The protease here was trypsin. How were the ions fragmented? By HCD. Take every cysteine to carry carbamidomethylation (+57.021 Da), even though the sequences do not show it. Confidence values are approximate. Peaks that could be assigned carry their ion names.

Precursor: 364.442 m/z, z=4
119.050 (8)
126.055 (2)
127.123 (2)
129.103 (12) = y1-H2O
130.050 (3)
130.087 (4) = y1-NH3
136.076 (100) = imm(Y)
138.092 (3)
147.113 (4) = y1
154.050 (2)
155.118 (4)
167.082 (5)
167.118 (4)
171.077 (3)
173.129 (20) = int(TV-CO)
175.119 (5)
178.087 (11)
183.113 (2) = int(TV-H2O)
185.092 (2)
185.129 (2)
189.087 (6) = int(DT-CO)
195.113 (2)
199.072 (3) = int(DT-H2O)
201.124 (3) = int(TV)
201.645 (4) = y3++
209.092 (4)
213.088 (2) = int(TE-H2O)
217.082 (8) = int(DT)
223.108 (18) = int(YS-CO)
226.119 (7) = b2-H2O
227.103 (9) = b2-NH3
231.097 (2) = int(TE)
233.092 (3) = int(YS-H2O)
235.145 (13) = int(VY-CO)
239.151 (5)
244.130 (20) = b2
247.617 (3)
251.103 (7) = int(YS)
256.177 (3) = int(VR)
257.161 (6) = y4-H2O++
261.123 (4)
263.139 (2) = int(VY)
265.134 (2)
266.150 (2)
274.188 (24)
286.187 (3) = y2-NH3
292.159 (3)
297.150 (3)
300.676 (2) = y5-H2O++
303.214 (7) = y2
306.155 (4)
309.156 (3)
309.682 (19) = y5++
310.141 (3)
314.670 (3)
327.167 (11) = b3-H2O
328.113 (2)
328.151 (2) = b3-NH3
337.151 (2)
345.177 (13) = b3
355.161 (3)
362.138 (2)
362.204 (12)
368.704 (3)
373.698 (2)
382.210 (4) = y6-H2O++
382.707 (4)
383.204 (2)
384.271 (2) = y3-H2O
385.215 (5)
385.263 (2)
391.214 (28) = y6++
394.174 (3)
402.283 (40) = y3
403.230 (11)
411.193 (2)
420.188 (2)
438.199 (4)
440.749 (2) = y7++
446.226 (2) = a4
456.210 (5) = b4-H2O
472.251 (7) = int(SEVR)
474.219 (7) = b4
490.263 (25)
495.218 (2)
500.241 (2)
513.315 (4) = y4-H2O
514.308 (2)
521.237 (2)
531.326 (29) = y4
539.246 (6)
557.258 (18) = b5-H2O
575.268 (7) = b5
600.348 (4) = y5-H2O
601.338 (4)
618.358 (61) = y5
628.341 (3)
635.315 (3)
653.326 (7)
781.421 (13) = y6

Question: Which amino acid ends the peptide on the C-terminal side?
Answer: That is lysine (K).

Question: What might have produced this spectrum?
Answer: KDTETVYSEVRK
Est. probability: 99%